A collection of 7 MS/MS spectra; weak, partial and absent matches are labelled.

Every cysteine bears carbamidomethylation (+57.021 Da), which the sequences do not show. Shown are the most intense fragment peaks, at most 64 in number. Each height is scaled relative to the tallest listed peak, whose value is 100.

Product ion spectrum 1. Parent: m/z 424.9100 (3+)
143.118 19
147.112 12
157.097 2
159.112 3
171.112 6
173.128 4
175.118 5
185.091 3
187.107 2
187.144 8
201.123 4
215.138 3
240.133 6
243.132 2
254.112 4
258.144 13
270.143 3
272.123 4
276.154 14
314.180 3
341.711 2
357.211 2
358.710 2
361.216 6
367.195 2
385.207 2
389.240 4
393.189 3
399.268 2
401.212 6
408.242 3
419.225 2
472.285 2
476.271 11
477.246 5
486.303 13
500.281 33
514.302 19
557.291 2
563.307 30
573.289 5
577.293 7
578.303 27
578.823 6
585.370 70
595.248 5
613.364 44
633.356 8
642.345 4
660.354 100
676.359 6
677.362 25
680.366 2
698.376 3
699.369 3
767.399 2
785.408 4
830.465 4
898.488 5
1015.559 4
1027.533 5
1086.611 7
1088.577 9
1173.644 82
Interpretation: VSNK[+14.0157]GLPSSIEK
Match probability: 0.85
Alternatives: something else - 0.15
Modifications: methylation on K4; Calculated monoisotopic mass: 1271.7085 Da; Mass error: -0.3 ppm; Species: Homo sapiens; Precursor neutral mass: 1271.708 Da
Labelled peaks:
143.118  internal GL-CO
147.112  y1+
157.097  internal PS-CO
159.112  a2+
171.112  internal GL
173.128  internal SI-CO
185.091  internal PS
187.107  b2+
201.123  internal SI
215.138  internal IE-CO
243.132  internal IE
254.112  internal PSS-H2O
258.144  y2-H2O+
272.123  internal PSS
276.154  y2+
314.180  internal NK[+14.0157]G
385.207  internal LPSS
389.240  y3+
401.212  internal SNK[+14.0157]G
472.285  a5+
476.271  y4+
500.281  b5+
563.307  y5+
585.370  a6+
613.364  b6+
642.345  y6-H2O+
660.354  y6+
830.465  y8+
1086.611  y10+
1173.644  y11+

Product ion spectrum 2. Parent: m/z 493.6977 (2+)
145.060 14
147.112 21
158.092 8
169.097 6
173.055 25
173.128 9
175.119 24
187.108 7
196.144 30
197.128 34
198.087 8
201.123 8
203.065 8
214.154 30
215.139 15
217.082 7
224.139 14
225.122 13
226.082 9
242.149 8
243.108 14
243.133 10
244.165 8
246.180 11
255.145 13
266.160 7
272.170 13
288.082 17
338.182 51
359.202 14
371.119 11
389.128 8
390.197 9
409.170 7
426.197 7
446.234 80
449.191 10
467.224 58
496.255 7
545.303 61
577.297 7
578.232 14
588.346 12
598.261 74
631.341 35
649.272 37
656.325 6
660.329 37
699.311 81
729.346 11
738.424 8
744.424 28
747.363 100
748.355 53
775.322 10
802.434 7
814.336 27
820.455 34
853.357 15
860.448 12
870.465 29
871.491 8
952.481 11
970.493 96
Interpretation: N[+0.9840]GDTMEYR
Match probability: 0.98
Modifications: deamidation on N1; Calculated monoisotopic mass: 985.3811 Da; Mass error: -0.3 ppm; Species: Homo sapiens; Precursor neutral mass: 985.381 Da
Labelled peaks:
145.060  a2+
158.092  y1-NH3+
173.055  b2+
175.119  y1+
288.082  b3+
338.182  y2+
371.119  b4-H2O+
389.128  b4+
467.224  y3+
598.261  y4+
699.311  y5+
814.336  y6+
853.357  y7-H2O+

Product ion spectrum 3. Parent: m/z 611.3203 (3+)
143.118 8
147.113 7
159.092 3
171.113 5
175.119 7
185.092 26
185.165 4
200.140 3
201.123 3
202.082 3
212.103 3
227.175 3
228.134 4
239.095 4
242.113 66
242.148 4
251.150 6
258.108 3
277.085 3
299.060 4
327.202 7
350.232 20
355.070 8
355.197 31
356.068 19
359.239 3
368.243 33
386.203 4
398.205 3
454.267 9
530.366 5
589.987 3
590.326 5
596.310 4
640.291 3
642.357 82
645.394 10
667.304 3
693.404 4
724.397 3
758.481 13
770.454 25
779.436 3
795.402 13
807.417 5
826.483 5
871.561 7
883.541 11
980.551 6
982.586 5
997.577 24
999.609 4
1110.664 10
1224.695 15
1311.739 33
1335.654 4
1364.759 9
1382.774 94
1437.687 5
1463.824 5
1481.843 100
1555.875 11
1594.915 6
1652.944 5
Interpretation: M[+15.9949]EAENLEQLIDQK[+14.0157]LK
Match probability: 0.35
Alternatives: something else - 0.65
Precursor neutral mass: 1830.939 Da
Labelled peaks:
147.113  y1+
277.085  b2+
530.366  y4+
589.987  parent-CH4SO+++
590.326  parent-CH4SO+++ isotope
640.291  b6-CH4SO+
645.394  y5+
758.481  y6+
871.561  y7+
982.586  y8-NH3+
1555.875  y13+

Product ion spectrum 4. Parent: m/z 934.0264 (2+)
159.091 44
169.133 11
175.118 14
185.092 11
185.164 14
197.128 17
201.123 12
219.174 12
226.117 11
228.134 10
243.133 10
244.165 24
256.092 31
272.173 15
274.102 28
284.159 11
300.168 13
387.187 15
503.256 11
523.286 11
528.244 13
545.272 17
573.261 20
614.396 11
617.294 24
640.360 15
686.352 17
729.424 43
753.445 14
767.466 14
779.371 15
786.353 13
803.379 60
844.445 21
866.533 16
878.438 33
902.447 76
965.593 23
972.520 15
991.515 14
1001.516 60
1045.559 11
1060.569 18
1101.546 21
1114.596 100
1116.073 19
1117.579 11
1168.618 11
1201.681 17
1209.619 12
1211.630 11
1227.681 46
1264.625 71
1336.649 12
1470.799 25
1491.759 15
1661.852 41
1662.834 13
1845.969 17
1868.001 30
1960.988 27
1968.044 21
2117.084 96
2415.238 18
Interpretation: VPSLSK[+27.9949]LLVVWNNQNK
Match probability: 0.90
Modifications: formylation on K6; Calculated monoisotopic mass: 1866.0363 Da; Mass error: +1.0 ppm; Species: Homo sapiens; Precursor neutral mass: 1866.038 Da
Labelled peaks:
159.091  Imm-W
169.133  a2+
197.128  b2+
284.159  b3+
503.256  y4+
617.294  y5+
640.360  b6+
753.445  b7+
786.353  y6-NH3+
803.379  y6+
866.533  b8+
902.447  y7+
965.593  b9+
1001.516  y8+
1114.596  y9+
1227.681  y10+
1470.799  y12+

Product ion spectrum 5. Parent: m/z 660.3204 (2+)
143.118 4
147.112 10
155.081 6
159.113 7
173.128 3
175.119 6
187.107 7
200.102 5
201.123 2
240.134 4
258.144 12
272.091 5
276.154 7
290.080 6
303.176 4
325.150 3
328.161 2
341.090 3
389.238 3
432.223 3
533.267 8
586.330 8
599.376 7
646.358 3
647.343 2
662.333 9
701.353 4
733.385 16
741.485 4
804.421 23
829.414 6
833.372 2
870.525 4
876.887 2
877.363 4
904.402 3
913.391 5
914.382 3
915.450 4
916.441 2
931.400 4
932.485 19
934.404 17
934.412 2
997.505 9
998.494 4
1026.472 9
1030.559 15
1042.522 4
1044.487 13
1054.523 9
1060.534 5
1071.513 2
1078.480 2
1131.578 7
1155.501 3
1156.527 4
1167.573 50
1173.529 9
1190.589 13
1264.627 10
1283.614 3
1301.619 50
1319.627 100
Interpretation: unknown
Precursor neutral mass: 1318.626 Da

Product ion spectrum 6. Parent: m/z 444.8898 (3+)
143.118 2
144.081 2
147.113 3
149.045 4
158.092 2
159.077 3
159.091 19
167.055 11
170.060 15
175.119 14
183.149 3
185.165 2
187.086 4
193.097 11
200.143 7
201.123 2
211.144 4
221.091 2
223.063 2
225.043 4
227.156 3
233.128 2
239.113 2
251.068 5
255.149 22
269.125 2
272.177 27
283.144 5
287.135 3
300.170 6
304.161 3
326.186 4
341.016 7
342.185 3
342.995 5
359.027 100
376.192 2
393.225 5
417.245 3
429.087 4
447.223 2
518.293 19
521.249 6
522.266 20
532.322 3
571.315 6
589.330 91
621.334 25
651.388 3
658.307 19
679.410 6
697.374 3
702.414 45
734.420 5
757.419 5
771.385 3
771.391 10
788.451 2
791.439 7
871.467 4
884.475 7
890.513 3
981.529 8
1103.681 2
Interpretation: GYMPLIHSQMR
Match probability: 0.90
Modifications: none; Calculated monoisotopic mass: 1331.6478 Da; Mass error: -0.2 ppm; Species: Homo sapiens; Precursor neutral mass: 1331.648 Da; Specificity: one end was not made by the enzyme
Labelled peaks:
158.092  y1-NH3+
175.119  y1+
193.097  a2+
221.091  b2+
521.249  y4+
658.307  y5+
771.391  y6+
884.475  y7+
981.529  y8+

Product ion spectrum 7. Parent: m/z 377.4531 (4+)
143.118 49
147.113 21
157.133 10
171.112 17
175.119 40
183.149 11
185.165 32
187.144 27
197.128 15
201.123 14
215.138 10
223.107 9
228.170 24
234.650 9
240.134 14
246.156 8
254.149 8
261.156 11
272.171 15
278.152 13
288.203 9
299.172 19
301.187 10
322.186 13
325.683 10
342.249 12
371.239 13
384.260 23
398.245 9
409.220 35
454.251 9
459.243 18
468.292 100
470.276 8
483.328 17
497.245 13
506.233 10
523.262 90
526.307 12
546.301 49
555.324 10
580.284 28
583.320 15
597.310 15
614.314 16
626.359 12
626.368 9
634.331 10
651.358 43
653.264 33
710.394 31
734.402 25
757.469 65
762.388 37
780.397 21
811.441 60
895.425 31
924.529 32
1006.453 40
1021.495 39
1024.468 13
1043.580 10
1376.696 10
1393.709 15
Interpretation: LK[+14.0157]QVEDEKNSFR
Match probability: 0.85
Alternatives: something else - 0.15
Modifications: methylation on K2; Calculated monoisotopic mass: 1505.7838 Da; Mass error: -0.3 ppm; Species: Homo sapiens; Precursor neutral mass: 1505.783 Da
Labelled peaks:
175.119  y1+
322.186  y2+
384.260  b3+
409.220  y3+
483.328  b4+
506.233  y4-NH3+
523.262  y4+
634.331  y5-NH3+
651.358  y5+
762.388  y6-H2O+
780.397  y6+
895.425  y7+
1006.453  y8-H2O+
1024.468  y8+
1393.709  y11+

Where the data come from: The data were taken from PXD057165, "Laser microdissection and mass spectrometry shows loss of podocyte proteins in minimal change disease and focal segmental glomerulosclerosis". Origin (species): Homo sapiens. Sample details: material: kidney glomeruli (laser-microdissected, FFPE biopsy); clinical group: membranous nephropathy. Protease: trypsin. The measurements were made on Q Exactive.